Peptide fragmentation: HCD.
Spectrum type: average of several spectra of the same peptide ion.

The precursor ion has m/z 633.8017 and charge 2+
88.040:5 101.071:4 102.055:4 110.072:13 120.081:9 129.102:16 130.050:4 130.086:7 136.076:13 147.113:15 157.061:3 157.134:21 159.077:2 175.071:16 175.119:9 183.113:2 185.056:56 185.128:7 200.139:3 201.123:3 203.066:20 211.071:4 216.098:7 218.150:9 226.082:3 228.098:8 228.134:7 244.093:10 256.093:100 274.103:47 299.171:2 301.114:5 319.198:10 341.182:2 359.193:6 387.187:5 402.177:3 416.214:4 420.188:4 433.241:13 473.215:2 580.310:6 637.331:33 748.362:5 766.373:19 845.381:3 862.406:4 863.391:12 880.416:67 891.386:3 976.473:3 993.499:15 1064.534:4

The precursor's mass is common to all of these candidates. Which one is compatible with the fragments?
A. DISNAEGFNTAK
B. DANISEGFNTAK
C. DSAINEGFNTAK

C, which is DSAINEGFNTAK. Per candidate, the matched b and y ions number 7 for A, 8 for B and 13 for C.

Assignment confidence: 0.99
Fragment annotation: b3-18 (256.093), y8 (880.416), b2-18 (185.056), b3 (274.103), y6 (637.331), internal-AI-28 (157.134), b2 (203.066), y7 (766.373), y1-18 (129.102), a2 (175.071), y9 (993.499), y1 (147.113), y4 (433.241), y8-17 (863.391), y3 (319.198), internal-NE (244.093), y2 (218.150), Imm-F (120.081), y1-17 (130.086), internal-AI (185.128), internal-IN (228.134), internal-NT (216.098), a4 (359.193), y5 (580.310), a1 (88.040), b4 (387.187), internal-NEG (301.114), y7-18 (748.362), y10 (1064.534), Imm-E (102.055), internal-GFNT (420.188), y8-18 (862.406), y4-17 (416.214), y2-18 (200.139), y9-17 (976.473), y2-17 (201.123), internal-NE-18 (226.082), internal-SA (159.077), internal-AIN (299.171)